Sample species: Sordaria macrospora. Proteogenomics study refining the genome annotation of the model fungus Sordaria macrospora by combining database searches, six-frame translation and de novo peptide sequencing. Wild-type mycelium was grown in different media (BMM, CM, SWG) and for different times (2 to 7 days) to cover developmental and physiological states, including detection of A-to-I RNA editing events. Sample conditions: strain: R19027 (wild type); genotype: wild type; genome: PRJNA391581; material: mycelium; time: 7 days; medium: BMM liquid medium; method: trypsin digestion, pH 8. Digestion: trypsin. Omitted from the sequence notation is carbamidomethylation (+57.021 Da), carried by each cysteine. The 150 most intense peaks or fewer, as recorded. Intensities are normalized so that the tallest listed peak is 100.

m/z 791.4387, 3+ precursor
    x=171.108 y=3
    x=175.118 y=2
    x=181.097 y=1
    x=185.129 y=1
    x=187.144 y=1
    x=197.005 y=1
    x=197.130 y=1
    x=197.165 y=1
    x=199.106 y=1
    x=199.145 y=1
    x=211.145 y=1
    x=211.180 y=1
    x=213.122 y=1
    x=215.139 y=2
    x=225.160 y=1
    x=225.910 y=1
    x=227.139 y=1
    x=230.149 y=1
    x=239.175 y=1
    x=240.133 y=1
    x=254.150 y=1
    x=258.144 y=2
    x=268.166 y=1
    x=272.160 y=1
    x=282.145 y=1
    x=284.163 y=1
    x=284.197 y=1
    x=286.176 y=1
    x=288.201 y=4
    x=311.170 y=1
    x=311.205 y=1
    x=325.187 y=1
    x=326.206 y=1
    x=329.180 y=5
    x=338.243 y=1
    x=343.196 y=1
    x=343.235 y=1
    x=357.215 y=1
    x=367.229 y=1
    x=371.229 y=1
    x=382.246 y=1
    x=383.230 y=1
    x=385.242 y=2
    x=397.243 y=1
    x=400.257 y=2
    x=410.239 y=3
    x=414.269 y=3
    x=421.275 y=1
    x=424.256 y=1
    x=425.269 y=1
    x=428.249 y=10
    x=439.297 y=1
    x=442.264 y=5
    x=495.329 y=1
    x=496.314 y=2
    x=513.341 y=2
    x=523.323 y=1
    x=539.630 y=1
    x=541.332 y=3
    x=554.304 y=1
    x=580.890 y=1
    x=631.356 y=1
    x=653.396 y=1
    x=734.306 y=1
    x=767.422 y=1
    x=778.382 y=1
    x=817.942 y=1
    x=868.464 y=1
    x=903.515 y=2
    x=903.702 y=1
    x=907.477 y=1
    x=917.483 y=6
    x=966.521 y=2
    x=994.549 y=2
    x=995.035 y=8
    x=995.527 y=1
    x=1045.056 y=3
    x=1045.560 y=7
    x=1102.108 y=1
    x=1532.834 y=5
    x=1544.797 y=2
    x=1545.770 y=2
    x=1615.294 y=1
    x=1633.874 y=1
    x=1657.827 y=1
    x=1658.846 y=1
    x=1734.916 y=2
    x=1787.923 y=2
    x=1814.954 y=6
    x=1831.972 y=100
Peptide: VAITGVPTTPSSNGAVPLRHELR
Est. probability: 90%
Close rivals: none
PTMs: none; Chemical formula: C103H174N32O32; Monoisotopic mass: 2371.2972 Da; Error: -1.2 ppm; Intensity explained: 67%; From protein: tyrosinase (SMACR_01459, A0A8S8ZTB1); Position in protein: 80-102; Organism: Sordaria macrospora; Residues the ladder does not order: V1-I3, P10-S12, N13-R19, H20-E21
Assigned peaks: 175.118 = y1 | 288.201 = y2 | 554.304 = y4 | 631.356 = y11^2 | 1532.834 = y14 | 1633.874 = y15 | 1734.916 = y16 | 1831.972 = y17 | 1045.056 = y20^2 | 284.197 = b3 | 385.242 = b4 | 442.264 = b5 | 541.332 = b6 | 903.515 = y7-NH3 | 1814.954 = y17-NH3 | 907.477 = y17-H2O^2 | 367.229 = b4-H2O | 424.256 = b5-H2O | 523.323 = b6-H2O | 414.269 = a5 | 513.341 = a6 | 181.097 = internal PT-H2O | 185.129 = internal AI | 187.144 = internal IT-CO | 197.130 = internal VP | 199.106 = internal PT | 211.145 = internal PL | 215.139 = internal IT | 240.133 = internal TGV-H2O | 254.150 = internal GVP | 258.144 = internal TGV | 268.166 = internal AVP | 272.160 = internal ITG | 286.176 = internal AIT | 325.187 = internal GAVP | 343.196 = internal AITG | 371.229 = internal ITGV